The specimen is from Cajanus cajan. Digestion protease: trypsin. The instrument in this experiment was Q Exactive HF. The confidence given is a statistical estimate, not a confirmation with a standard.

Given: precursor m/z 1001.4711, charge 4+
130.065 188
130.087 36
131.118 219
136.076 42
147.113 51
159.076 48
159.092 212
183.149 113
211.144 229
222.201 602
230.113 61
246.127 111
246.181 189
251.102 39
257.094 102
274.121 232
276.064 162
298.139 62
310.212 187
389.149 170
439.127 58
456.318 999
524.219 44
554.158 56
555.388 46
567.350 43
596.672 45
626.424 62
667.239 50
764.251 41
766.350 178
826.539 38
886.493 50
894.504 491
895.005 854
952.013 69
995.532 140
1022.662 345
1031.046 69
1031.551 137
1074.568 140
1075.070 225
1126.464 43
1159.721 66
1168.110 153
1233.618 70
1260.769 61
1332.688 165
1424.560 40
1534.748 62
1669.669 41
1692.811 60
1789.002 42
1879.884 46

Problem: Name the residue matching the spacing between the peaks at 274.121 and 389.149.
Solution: Gap of 115.028 observed, consistent with residue mass 115.027 for aspartate (D).

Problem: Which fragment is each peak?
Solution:
- 147.113: y1
- 246.181: y2
- 456.318: y4
- 555.388: y5
- 626.424: y6
- 826.539: y8
- 1022.662: y10
- 1159.721: y11
- 1260.769: y12
- 894.504: y17²⁺
- 596.672: y17³⁺
- 952.013: y18²⁺
- 995.532: y19²⁺
- 1031.046: y20²⁺
- 1074.568: y21²⁺
- 1332.688: y25²⁺
- 274.121: b2
- 389.149: b3
- 667.239: b5
- 1669.669: b14
- 130.087: y1-NH3
- 764.251: b6-H2O
- 246.127: a2
- 159.076: internal SA
- 183.149: internal PL-CO
- 211.144: internal PL
- 230.113: internal TQ
- 276.064: internal C[+57.0215]D
- 310.212: internal VPL
- 439.127: internal C[+57.0215]DY
- 554.158: internal C[+57.0215]DYD
- 567.350: internal PVTVAV
- 136.076: immonium Y
- 159.092: immonium W
- 895.005: y17²⁺ isotope
- 1031.551: y20²⁺ isotope
- 1075.070: y21²⁺ isotope

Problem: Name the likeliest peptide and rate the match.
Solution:
1. LC[+57.0215]DYDDAQDKDTTQWSASDPSNTQTHPVTVAVPLVK (prob. 99%)

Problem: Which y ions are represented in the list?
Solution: y1, y2, y4, y5, y6, y8, y10, y11, y12, y17, y18, y19, y20, y21 and y25.